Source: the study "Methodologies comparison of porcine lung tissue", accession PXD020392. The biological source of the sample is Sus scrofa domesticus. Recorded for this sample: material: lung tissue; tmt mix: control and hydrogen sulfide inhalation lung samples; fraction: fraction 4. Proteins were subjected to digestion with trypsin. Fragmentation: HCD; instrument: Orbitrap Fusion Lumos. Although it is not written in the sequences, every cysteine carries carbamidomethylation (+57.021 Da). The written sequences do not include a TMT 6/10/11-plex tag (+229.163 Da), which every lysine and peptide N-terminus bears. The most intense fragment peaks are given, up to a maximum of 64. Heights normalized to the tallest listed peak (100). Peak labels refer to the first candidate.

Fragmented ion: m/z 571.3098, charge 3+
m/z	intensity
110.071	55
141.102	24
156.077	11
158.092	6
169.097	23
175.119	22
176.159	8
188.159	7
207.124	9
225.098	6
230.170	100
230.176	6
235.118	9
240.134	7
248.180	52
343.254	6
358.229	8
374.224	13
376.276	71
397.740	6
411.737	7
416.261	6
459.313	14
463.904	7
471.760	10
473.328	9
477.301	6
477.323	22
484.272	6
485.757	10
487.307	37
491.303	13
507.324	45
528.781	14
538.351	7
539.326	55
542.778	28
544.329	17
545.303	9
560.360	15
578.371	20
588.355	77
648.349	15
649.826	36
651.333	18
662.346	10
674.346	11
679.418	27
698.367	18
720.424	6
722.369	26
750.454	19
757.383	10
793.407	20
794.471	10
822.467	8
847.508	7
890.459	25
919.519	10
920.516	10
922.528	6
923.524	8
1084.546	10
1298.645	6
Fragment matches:
mz,ion
376.276,y1
491.303,y2
651.333,y3
722.369,y4
793.407,y5
890.459,y6
374.224,b2
487.307,b3
588.355,b4
822.467,b6
411.737,b6++
919.519,b7
459.313,a3
560.360,a4
794.471,a6
240.134,internal PAA
110.071,imm(H)
230.170,tag ion
920.516,b7 isotope
Proposed peptide: GSLTPHPAACDK [99%]
PTMs: only the fixed ones
Molecular formula: C68[13C]8H124N18[15N]2O22S
Precursor mass error: -3.1 ppm
Explained intensity: 45%
Bond coverage: 9 of 11
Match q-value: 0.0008
Neutral mass: 1710.908 Da
Stretches of unproven order: G1-S2, P5-H6